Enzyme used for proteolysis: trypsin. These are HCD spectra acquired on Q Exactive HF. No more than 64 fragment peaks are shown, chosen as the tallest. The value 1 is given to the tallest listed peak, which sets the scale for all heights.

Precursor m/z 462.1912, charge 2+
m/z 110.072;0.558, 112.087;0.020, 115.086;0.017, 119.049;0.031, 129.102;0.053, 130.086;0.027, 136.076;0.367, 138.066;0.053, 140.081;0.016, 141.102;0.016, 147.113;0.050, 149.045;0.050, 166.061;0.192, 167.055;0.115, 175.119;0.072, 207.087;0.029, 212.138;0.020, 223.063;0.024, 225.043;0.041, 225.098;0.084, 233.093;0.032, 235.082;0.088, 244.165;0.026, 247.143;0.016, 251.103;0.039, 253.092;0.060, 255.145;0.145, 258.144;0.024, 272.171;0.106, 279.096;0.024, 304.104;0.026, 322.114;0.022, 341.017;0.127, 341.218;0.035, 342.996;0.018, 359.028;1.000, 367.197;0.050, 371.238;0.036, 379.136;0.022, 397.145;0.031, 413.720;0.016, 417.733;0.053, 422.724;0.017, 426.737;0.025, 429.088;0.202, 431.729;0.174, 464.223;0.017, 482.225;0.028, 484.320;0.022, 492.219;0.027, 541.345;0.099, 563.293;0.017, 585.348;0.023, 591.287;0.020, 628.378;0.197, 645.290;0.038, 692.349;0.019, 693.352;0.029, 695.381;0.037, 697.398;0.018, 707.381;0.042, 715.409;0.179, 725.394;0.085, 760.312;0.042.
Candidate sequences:
  YDYDGYK (prob. 90%)
Calculated mass: 922.3709 Da | Error: -3.3 ppm | Backbone bonds with an ion: 5 of 6 | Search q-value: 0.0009 | Measured neutral mass: 922.368 Da | Order not shown by the fragments: G5-Y6
Fragment assignments:
  129.10 y1-H2O
  130.09 y1-NH3
  136.08 immonium Y
  147.11 y1
  251.10 a2
  279.10 b2
  367.20 y3
  464.22 y4-H2O
  482.23 y4
  645.29 y5
  760.31 y6